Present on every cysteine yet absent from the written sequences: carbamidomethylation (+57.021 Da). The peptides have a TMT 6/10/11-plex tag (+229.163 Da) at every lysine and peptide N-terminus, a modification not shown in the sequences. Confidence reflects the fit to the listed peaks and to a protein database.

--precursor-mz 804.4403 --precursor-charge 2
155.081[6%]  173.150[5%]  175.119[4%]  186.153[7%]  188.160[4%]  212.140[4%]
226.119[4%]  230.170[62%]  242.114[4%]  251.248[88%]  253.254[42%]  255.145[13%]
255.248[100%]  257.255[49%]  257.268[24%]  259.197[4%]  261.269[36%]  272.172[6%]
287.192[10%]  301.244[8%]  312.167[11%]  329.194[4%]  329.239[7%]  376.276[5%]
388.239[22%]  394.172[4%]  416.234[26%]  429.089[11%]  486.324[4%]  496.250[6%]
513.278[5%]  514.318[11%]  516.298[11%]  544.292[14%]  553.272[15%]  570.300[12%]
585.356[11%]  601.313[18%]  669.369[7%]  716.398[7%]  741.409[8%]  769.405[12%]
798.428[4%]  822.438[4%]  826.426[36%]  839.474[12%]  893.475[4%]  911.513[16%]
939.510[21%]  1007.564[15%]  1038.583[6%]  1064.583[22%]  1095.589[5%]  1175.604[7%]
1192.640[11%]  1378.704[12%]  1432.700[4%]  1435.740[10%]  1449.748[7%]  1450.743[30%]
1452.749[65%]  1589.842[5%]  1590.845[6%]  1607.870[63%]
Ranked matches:
1) GEQGPAGIVGPSGPR - secure, 99%
Mods: only the fixed ones | Elemental formula: C66[13C]4H115N20[15N]O22 | Theoretical neutral mass: 1606.8630 Da | Bonds covered: 12 of 14 | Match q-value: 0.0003 | Source protein: Collagen, type I, alpha 1b (A0A3Q2E2Q0) | Position in protein: 680-694 | Observed mass: 1606.866 Da | Order not fixed by the main ion series: P5-A6, P11-S12
Interpreted peaks:
155.081[6%](unassigned)  173.150[5%](unassigned)  175.119[4%](y1)  186.153[7%](unassigned)  188.160[4%](unassigned)  212.140[4%](unassigned)
226.119[4%](GPA internal)  230.170[62%](cleaved tag)  242.114[4%](GPS internal)  251.248[88%](unassigned)  253.254[42%](unassigned)  255.145[13%](y2-17)
255.248[100%](unassigned)  257.255[49%](unassigned)  257.268[24%](unassigned)  259.197[4%](a1)  261.269[36%](unassigned)  272.172[6%](y2)
287.192[10%](b1)  301.244[8%](unassigned)  312.167[11%](y3-17)  329.194[4%](y3)  329.239[7%](unassigned)  376.276[5%](unassigned)
388.239[22%](a2)  394.172[4%](unassigned)  416.234[26%](b2)  429.089[11%](unassigned)  486.324[4%](unassigned)  496.250[6%](y5-17)
513.278[5%](y5)  514.318[11%](unassigned)  516.298[11%](a3)  544.292[14%](b3)  553.272[15%](y6-17)  570.300[12%](y6)
585.356[11%](unassigned)  601.313[18%](b4)  669.369[7%](y7)  716.398[7%](unassigned)  741.409[8%](a6)  769.405[12%](b6)
798.428[4%](a7)  822.438[4%](unassigned)  826.426[36%](b7)  839.474[12%](y9)  893.475[4%](unassigned)  911.513[16%](a8)
939.510[21%](b8)  1007.564[15%](y11)  1038.583[6%](b9)  1064.583[22%](y12)  1095.589[5%](unassigned)  1175.604[7%](unassigned)
1192.640[11%](unassigned)  1378.704[12%](unassigned)  1432.700[4%](unassigned)  1435.740[10%](unassigned)  1449.748[7%](unassigned)  1450.743[30%](unassigned)
1452.749[65%](unassigned)  1589.842[5%](unassigned)  1590.845[6%](unassigned)  1607.870[63%](parent)

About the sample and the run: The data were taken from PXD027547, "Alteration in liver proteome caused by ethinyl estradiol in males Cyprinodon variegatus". In terms of species, the sample is from Cyprinodon variegatus. Peptides were generated by digestion with trypsin. Acquisition instrument: LTQ Orbitrap Elite.